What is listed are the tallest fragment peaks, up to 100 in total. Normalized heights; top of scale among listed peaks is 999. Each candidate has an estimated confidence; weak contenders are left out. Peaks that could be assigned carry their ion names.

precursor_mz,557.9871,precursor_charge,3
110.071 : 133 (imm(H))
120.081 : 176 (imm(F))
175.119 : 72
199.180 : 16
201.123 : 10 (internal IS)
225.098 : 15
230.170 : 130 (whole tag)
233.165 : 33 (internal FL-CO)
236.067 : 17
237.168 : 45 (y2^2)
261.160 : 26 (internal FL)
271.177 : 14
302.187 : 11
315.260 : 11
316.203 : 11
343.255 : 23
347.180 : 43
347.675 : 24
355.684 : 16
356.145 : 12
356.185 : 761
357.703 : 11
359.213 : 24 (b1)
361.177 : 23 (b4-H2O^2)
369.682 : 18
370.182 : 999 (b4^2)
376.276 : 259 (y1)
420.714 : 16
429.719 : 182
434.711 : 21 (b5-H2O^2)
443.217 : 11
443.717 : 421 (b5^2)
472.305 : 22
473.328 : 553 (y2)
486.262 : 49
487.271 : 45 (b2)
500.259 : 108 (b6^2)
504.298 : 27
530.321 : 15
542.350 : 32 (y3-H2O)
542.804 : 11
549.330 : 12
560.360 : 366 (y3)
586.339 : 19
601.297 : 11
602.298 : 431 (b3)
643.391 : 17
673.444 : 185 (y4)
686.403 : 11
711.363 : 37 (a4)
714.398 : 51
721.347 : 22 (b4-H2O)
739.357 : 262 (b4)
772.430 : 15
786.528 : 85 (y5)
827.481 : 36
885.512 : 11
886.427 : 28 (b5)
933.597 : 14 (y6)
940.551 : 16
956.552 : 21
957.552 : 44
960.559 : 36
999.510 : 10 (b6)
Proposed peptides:
1. [TMT6plex]-EQDHFLISPK[TMT6plex]: firm
PTMs: a TMT 6/10/11-plex tag on the N-terminus and a TMT 6/10/11-plex tag on K10
Elemental formula: C71[13C]8H124N16[15N]2O21
Calculated mass: 1670.9398 Da
Backbone bonds with an ion: 9 of 9
Neutral mass: 1670.939 Da
Order taken from the database: none

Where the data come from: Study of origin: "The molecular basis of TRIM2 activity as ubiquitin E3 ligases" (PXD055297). The study covers Homo sapiens and Mus musculus. Recorded for this sample: method: TMT isobaric labelling, high pH reversed-phase fractionation, nanoLC-MS/MS DDA; fraction: fraction 11. The peptides come from proteins digested with trypsin. Fragmentation: HCD.